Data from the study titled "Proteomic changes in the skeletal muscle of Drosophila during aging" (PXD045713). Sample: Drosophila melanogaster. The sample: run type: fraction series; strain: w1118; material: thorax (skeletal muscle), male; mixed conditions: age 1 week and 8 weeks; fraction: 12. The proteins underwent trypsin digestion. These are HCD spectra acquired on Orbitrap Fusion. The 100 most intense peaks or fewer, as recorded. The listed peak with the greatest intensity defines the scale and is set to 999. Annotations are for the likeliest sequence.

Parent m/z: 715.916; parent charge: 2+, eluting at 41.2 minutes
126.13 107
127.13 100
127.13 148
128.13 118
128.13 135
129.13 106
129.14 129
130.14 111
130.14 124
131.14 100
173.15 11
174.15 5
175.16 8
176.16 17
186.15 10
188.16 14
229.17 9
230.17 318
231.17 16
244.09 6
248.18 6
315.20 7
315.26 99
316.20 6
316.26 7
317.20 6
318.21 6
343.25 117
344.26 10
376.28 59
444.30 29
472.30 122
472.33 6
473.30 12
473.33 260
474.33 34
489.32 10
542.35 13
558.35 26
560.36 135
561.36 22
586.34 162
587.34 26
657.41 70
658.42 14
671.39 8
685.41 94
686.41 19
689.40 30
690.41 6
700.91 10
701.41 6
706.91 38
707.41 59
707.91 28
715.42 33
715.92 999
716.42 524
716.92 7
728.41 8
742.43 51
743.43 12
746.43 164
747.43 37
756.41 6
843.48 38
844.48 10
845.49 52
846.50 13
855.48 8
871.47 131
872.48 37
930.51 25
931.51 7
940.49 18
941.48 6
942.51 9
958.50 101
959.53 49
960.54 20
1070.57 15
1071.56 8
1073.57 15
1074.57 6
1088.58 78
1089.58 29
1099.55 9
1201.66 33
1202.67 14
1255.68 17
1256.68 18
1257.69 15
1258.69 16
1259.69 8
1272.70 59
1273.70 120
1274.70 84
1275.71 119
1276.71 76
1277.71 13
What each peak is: 376.28 = y1 +K[+229.1629]; 473.33 = y2 +P; 560.36 = y3 +S; 689.40 = y4 +E; 746.43 = y5 +G; 845.49 = y6 +V; 959.53 = y7 +N; 1088.58 = y8 +E; 343.25 = b1 +[+229.1629]-I; 472.30 = b2 +E; 586.34 = b3 +N; 685.41 = b4 +V; 742.43 = b5 +G; 871.47 = b6 +E; 958.50 = b7 +S; 542.35 = y3-H2O; 671.39 = y4-H2O; 728.41 = y5-H2O; 942.51 = y7-NH3; 1070.57 = y8-H2O; 940.49 = b7-H2O; 941.48 = b7-NH3; 315.26 = a1; 444.30 = a2; 558.35 = a3; 657.41 = a4; 843.48 = a6; 930.51 = a7; 706.91 = parent-H2O²⁺; 707.41 = parent-NH3²⁺; 715.92 = parent²⁺; 244.09 = int. EN; 230.17 = whole tag; 126.13 = reporter ion; 127.13 = reporter ion; 127.13 = reporter ion; 128.13 = reporter ion; 128.13 = reporter ion; 129.13 = reporter ion; 129.14 = reporter ion; 130.14 = reporter ion; 130.14 = reporter ion; 131.14 = reporter ion; 231.17 = whole tag M+1; 316.26 = a1 M+1; 344.26 = b1 M+1; 473.30 = b2 M+1; 474.33 = y2 M+1; 561.36 = y3 M+1; 587.34 = b3 M+1; 658.42 = a4 M+1; 686.41 = b4 M+1; 690.41 = y4 M+1; 707.91 = parent-NH3²⁺ M+1; 716.42 = parent²⁺ M+1; 716.92 = parent²⁺ M+2; 743.43 = b5 M+1; 747.43 = y5 M+1; 844.48 = a6 M+1; 846.50 = y6 M+1; 872.48 = b6 M+1; 931.51 = a7 M+1; 960.54 = y7 M+1; 1071.56 = y8-H2O M+1; 1089.58 = y8 M+1
Proposed peptide: [+229.1629]-IENVGESPK[+229.1629]
Confidence in the match: high, 99%
Mods: a TMT 6/10/11-plex tag on the N-terminus and a TMT 6/10/11-plex tag on K9; Monoisotopic mass: 1429.8182 Da; Explained intensity: 87%; Backbone bonds with an ion: 8 of 8; Protein's organism: Drosophila melanogaster; Observed mass: 1429.817 Da; Residues whose order the peaks leave open: none